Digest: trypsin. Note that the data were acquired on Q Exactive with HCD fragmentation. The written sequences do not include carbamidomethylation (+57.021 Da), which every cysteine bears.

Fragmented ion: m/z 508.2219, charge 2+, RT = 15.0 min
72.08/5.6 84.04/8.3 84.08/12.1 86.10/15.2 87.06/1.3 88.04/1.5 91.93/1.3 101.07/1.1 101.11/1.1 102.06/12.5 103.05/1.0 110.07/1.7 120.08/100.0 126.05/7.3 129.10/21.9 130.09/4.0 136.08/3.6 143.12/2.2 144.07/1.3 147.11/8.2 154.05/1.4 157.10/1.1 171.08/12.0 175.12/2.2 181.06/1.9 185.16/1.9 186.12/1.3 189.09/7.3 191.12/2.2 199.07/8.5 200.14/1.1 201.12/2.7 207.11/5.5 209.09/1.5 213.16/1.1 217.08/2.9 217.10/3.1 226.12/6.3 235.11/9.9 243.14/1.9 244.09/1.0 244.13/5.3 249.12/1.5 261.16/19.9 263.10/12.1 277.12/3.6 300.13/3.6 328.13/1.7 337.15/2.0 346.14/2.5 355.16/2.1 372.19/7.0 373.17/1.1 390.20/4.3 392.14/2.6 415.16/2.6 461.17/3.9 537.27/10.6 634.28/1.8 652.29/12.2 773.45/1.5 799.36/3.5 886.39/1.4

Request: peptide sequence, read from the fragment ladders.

The precursor ion (m/z 508.2219, charge 2+) has a neutral mass of 1014.429 Da.

Reading from the C-terminal end, the y series starts at water plus a proton (19.018):
y1 147.11: +128.09 = K
y2 261.16: +114.05 = N
y3 390.20: +129.04 = E
y4 537.27: +147.07 = F
y5 652.29: +115.02 = D
y6 799.36: +147.07 = F
y7 886.39: +87.03 = S
Remainder from the last y ion to MH+: 129.05 = E

Peptide match ESFDFENK; calc. mass 1014.429 Da.

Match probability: 99%
Fragment annotation: Imm-E-18 84.04, Imm-K-17 84.08, Imm-N 87.06, Imm-D 88.04, Imm-K 101.11, a1 102.06, Imm-F 120.08, y1-18 129.10, y1-17 130.09, y1 147.11, a2 189.09, b2-18 199.07, SF-28 internal 207.11, b2 217.08, SF-18 internal 217.10, SF internal 235.11, y2-18 243.14, EN internal 244.09, y2-17 244.13, FE-28 internal 249.12, y2 261.16, FD internal 263.10, FE internal 277.12, b3-18 346.14, y3-18 372.19, y3-17 373.17, y3 390.20, DFE internal 392.14, b4-18 461.17, y4 537.27, y5-18 634.28, y5 652.29, y6 799.36, y7 886.39